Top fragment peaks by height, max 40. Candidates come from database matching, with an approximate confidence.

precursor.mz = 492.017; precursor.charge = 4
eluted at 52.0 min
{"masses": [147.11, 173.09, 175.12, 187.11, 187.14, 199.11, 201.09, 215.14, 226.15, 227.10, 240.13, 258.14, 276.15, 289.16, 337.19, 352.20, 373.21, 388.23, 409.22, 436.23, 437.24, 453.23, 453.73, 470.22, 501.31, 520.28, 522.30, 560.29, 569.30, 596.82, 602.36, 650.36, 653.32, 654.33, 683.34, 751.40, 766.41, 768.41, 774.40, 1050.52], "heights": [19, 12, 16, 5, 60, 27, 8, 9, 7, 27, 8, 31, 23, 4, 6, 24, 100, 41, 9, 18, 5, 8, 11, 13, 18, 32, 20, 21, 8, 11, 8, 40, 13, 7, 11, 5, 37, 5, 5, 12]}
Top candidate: TLHGLQPKEDVNIFPEK
Confidence: secure, 99%
PTMs: none | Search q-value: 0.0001 | Order not fixed by the main ion series: T1-L2, P7-D10, V11-I13
Fragment ions:
147.11 → y1
187.11 → y3^2
187.14 → a2
199.11 → internal-PE-CO
215.14 → b2
226.15 → internal-PK
227.10 → internal-PE
258.14 → y2-H2O
276.15 → y2
352.20 → b3
373.21 → y3
409.22 → b4
436.23 → internal-HGLQ
470.22 → internal-PKED
520.28 → y4
522.30 → b5
560.29 → b10^2
569.30 → internal-PKEDV
650.36 → b6
683.34 → internal-PKEDVN

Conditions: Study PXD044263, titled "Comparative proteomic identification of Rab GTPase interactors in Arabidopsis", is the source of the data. The origin of the sample is Arabidopsis thaliana. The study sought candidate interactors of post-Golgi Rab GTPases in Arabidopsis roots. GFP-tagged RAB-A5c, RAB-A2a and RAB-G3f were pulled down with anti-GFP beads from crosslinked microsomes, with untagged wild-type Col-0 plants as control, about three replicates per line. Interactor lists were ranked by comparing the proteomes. Conditions of this sample: strain: Col-0; material: roots; treatment: naphthyl acetic acid; dose: 5 µM; time: 3 days after treatment (17 days growth); medium: 0.3x Murashige and Skoog, 1% sucrose, liquid; extract: anti-GFP co-immunoprecipitation of crosslinked microsomes. Enzyme: trypsin. The data come from Q Exactive.